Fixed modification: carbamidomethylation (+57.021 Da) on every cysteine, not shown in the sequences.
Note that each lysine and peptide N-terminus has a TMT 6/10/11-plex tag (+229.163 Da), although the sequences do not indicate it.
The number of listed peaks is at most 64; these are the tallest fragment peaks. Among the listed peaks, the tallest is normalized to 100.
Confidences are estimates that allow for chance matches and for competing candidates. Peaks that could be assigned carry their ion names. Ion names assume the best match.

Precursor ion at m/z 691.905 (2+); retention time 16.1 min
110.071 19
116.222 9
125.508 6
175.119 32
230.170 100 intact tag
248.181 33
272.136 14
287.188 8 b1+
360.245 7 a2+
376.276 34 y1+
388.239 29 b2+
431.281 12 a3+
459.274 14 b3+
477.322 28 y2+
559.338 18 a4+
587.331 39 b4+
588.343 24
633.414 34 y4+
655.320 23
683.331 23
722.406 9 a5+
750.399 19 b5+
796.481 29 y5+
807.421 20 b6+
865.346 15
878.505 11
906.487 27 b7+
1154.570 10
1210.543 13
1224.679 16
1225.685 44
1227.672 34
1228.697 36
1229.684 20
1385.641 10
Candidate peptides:
1) GTAQYGVTK - 99%
Mods: only the fixed ones
Explained intensity: 52%
Bonds covered: 8 of 8
Precursor neutral mass: 1381.795 Da
Stretches of unproven order: none

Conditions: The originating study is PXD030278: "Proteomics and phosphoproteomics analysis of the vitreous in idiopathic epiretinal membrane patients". Derived from Homo sapiens. Sample details: material: vitreous humor. Proteins were proteolysed with trypsin. Fragment spectra were generated by HCD and measured on Orbitrap Exploris 480.